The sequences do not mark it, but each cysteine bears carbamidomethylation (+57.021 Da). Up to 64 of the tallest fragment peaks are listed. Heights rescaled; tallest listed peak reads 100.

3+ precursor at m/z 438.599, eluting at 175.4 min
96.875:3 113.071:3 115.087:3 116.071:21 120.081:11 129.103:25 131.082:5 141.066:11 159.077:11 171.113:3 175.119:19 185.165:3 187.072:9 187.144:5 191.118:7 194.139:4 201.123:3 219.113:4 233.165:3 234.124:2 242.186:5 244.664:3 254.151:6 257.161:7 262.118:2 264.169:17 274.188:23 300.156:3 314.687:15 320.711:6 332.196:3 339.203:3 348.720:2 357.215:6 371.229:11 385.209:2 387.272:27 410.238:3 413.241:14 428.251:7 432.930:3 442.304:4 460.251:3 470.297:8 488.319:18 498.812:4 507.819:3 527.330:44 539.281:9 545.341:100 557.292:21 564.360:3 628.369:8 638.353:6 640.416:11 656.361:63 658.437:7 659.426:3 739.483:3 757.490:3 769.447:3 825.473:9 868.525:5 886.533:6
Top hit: ADLKEVIGTIVR, 0.99
Mods: none
Elemental formula: C58H104N16O18
Share of listed intensity explained: 72%
Bond coverage: 10 of 11
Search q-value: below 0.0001
Measured neutral mass: 1312.775 Da
Stretches of unproven order: A1-D2
Fragment ions:
ion	m/z
a2	159.08
int(IG)	171.11
y1	175.12
b2	187.07
y3^2+	194.14
int(LK)	242.19
y4^2+	244.66
y2-NH3	257.16
y5-H2O^2+	264.17
y2	274.19
b3	300.16
y6-H2O^2+	320.71
int(DLK)	357.22
int(LKE)	371.23
y3	387.27
b4-H2O	410.24
b4	428.25
int(LKEV)	470.30
y4	488.32
y9-H2O^2+	498.81
y9^2+	507.82
y5-H2O	527.33
b5-H2O	539.28
y5	545.34
b5	557.29
y10^2+	564.36
a6	628.37
b6-H2O	638.35
y6-H2O	640.42
b6	656.36
y7-H2O	739.48
y7	757.49
b7	769.45
y8-H2O	868.53
y8	886.53

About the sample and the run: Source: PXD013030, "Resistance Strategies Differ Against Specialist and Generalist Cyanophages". Conditions of this sample: organism: Synechococcus; treatment: cyanophage infection. The digest was prepared with trypsin. Spectra from Q Exactive, fragmentation method HCD.